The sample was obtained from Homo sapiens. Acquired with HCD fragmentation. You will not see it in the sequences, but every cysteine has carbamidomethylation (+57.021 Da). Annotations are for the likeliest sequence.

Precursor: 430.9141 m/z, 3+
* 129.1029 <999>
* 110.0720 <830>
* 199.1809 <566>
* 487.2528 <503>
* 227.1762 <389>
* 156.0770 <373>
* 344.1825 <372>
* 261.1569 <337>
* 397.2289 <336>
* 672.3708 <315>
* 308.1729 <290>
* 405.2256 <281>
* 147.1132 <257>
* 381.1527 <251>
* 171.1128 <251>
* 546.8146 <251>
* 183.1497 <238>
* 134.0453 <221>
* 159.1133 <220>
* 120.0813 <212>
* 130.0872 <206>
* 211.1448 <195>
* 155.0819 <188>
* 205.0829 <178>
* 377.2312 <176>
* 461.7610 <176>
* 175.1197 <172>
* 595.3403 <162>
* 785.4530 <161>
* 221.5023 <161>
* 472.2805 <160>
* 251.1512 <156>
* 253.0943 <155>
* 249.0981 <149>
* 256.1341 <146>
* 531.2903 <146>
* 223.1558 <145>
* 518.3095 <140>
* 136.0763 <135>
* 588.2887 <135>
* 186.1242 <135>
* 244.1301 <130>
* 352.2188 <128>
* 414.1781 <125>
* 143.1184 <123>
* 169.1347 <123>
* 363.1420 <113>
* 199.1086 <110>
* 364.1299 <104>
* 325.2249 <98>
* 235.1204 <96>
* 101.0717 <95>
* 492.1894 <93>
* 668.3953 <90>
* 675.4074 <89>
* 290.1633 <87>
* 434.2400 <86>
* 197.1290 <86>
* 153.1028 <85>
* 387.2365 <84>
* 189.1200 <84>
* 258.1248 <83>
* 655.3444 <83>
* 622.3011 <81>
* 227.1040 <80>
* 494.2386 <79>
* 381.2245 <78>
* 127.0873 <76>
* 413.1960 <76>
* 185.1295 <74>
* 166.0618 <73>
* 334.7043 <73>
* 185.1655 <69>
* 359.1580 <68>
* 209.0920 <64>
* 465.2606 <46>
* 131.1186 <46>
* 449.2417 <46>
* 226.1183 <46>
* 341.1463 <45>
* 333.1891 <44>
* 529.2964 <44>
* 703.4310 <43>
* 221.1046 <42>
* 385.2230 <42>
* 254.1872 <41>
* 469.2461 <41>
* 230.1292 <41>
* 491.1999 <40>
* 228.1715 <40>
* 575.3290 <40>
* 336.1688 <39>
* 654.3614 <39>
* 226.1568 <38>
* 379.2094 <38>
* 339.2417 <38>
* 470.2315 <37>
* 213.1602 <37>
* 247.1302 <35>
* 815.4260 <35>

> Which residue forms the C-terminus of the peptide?
K, lysine.

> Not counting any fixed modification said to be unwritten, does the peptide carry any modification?
No reportable modification.

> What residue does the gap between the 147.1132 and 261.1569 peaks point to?
The spacing comes out at 114.0437. That corresponds to asparagine (N), residue mass 114.0429.

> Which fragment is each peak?
129.1029 (y1-H2O); 110.0720 (imm(H)); 487.2528 (y4); 261.1569 (y2); 397.2289 (y11+++); 672.3708 (y6); 308.1729 (GLH internal); 405.2256 (PGLH internal); 147.1132 (y1); 171.1128 (a2); 546.8146 (y10++); 130.0872 (y1-NH3); 461.7610 (y8++); 595.3403 (y11++); 785.4530 (y7); 518.3095 (PGLHI internal); 244.1301 (y4++); 199.1086 (b2); 655.3444 (y6-NH3); 341.1463 (PEN internal); 469.2461 (y4-H2O); 575.3290 (PGLHIG internal); 654.3614 (y6-H2O); 470.2315 (y4-NH3)

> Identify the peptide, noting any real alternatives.
TPGLHIGKPENK (very likely)